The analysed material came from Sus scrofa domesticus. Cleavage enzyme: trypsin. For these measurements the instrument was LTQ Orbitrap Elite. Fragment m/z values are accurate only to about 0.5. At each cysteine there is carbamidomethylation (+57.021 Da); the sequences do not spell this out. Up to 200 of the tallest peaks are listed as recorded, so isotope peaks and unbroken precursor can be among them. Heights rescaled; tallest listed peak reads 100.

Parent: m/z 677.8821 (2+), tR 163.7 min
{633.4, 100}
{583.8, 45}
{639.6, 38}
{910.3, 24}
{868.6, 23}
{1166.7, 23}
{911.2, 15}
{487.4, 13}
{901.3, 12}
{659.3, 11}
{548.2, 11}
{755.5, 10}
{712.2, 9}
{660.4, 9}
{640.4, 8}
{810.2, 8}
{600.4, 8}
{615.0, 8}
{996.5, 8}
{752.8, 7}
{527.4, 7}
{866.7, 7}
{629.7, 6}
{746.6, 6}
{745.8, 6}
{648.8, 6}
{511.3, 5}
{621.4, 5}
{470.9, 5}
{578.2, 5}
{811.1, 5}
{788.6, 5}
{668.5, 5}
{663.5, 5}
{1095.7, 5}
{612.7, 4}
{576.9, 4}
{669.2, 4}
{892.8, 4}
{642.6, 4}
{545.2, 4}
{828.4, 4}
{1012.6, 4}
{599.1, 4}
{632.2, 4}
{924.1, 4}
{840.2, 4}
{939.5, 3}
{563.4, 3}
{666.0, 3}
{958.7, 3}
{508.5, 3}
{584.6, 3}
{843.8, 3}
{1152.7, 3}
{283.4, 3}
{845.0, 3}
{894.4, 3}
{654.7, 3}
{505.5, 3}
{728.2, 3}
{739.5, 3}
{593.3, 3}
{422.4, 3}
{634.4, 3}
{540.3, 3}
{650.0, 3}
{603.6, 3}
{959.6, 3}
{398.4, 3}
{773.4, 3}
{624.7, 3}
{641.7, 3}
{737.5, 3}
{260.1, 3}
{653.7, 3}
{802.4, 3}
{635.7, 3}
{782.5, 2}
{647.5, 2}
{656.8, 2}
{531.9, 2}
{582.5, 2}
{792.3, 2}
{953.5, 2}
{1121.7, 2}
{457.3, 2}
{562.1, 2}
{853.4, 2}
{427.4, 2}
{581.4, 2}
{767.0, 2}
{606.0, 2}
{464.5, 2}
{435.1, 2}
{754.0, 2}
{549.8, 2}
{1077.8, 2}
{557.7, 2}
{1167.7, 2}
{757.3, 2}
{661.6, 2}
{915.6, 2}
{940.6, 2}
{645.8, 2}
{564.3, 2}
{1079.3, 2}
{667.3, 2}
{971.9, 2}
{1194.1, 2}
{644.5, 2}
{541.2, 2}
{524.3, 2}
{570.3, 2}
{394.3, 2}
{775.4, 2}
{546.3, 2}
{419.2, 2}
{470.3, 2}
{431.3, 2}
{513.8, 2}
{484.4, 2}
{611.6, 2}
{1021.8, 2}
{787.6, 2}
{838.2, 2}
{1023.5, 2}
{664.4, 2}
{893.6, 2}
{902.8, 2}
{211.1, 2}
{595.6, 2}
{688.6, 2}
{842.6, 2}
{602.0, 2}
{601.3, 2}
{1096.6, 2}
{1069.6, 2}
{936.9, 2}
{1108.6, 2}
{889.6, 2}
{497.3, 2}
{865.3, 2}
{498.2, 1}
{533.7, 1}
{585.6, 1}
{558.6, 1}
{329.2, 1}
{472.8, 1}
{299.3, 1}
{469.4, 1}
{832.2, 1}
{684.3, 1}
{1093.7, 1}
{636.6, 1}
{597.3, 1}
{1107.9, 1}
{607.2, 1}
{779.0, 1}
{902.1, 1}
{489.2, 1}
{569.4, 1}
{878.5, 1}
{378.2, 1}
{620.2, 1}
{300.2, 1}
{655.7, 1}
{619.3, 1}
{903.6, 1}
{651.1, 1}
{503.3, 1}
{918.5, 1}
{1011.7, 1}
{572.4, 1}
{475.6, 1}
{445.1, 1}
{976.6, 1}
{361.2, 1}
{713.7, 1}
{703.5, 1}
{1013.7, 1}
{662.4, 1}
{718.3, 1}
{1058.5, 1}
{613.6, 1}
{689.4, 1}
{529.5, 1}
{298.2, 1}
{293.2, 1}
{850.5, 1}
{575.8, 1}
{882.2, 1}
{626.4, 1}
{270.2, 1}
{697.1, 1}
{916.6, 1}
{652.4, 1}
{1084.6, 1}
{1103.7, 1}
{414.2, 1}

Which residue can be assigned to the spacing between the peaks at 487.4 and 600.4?
Peak-to-peak difference 113.0; matches leucine or isoleucine (L/I), residue mass 113.1.

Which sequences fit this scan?
1. LDIGQDLIQVAVA	99%

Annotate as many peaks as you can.
y3 +AVA = 260.1; y5 +QV = 487.4; y6 +I = 600.4; b5 = 527.4; b7 +DL = 755.5; b8 +I = 868.6; b10 +QV = 1095.7; b11 +A = 1166.7; b7-18 = 737.5; y6+i = 601.3; b10+i = 1096.6; b11+i = 1167.7

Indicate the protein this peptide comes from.
Collagen alpha-3(VI) chain (COL6A3, A0A8D0XST9), residues 474 to 486 (other genes whose proteins hold it: 95).

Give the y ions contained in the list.
y3, y5 and y6.

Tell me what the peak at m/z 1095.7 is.
The m/z 1095.7 peak is b10, meaning the first 10 residues (LDIGQDLIQV), charge 1+.

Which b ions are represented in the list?
b5, b7, b8, b10 and b11.